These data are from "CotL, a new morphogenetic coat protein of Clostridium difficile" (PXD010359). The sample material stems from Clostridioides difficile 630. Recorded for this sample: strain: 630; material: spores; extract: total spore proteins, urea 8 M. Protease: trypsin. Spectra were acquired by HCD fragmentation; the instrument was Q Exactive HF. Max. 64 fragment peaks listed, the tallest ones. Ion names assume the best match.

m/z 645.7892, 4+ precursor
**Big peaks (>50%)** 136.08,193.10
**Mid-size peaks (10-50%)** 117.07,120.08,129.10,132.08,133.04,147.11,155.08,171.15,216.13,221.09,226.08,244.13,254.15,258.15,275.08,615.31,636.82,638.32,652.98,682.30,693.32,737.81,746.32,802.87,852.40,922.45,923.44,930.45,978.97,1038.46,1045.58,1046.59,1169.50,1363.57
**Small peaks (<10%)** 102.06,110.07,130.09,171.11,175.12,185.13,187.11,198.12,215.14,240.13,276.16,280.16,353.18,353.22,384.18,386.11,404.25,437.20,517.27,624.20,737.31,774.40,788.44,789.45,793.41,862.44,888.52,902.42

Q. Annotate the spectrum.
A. 147.11 y1; 276.16 y2; 404.25 y3; 693.32 y5; 923.44 y7; 1038.46 y8; 1169.50 y9; 1363.57 y11; 682.30 y11++; 746.32 y12++; 802.87 y13++; 852.40 y14++; 930.45 y16++; 978.97 y17++; 652.98 y17+++; 221.09 b2; 624.20 b5; 129.10 y1-H2O; 130.09 y1-NH3; 258.15 y2-H2O; 737.31 y12-H2O++; 737.81 y12-NH3++; 193.10 a2; 155.08 int. PG; 254.15 int. PGV; 275.08 int. NC(+57.02); 353.22 int. PGVV; 102.06 imm(E); 110.07 imm(H); 133.04 imm(C(cam)); 136.08 imm(Y)

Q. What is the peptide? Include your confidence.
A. GYENC(+57.02)PGVVLQGHMDMVC(+57.02)EKEK
Estimated probability: 99%

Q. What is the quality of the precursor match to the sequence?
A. Against the calculated m/z of 645.7892, the error is 0.0 ppm.